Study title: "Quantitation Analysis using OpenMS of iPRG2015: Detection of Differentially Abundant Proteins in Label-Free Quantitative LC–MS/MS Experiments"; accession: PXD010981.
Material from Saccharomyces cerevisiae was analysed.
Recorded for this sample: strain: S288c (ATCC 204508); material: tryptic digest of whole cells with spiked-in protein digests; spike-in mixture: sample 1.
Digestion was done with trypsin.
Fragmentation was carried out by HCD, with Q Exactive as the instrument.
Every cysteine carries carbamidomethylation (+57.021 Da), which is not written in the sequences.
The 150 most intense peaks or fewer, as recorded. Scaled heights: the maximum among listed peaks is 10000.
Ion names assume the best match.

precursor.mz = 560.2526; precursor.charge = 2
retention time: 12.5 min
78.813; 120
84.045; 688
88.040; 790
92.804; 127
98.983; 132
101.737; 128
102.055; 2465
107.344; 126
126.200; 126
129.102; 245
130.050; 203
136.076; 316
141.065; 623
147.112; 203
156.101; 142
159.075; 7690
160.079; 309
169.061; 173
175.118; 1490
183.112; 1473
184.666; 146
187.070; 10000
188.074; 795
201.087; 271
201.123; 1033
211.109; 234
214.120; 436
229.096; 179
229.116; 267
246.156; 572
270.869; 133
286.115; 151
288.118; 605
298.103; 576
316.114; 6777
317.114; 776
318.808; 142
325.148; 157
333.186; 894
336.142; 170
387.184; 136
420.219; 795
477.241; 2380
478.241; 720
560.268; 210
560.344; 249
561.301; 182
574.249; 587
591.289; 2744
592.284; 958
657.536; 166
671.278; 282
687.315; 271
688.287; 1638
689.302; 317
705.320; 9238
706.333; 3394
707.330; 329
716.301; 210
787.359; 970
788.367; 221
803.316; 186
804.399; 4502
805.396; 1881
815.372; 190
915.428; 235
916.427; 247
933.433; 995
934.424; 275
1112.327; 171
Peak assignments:
175.118	y1 +R
246.156	y2 +A
333.186	y3 +S
420.219	y4 +S
477.241	y5 +G
591.289	y6 +N
705.320	y7 +N
804.399	y8 +V
933.433	y9 +E
187.070	b2 +DA
316.114	b3 +E
574.249	y6-NH3
687.315	y7-H2O
688.287	y7-NH3
787.359	y8-NH3
915.428	y9-H2O
916.427	y9-NH3
169.061	b2-H2O
298.103	b3-H2O
88.040	a1
159.075	a2
288.118	a3
201.087	int(AE)
201.123	int(EV-CO)
211.109	int(EV-H2O)
214.120	int(VN)
229.116	int(EV)
286.115	int(NNG)
84.045	immonium E-H2O
102.055	immonium E
160.079	a2 13C
188.074	b2 13C
478.241	y5 13C
788.367	y8-NH3 13C
805.396	y8 13C
Candidates:
1. DAEVNNGSSAR | 99%
Theoretical neutral mass: 1118.4952 Da
Precursor mass error: -4.1 ppm
Explained intensity: 83%
Protein's organism: Saccharomyces cerevisiae
Neutral mass: 1118.491 Da
Order not fixed by the main ion series: D1-A2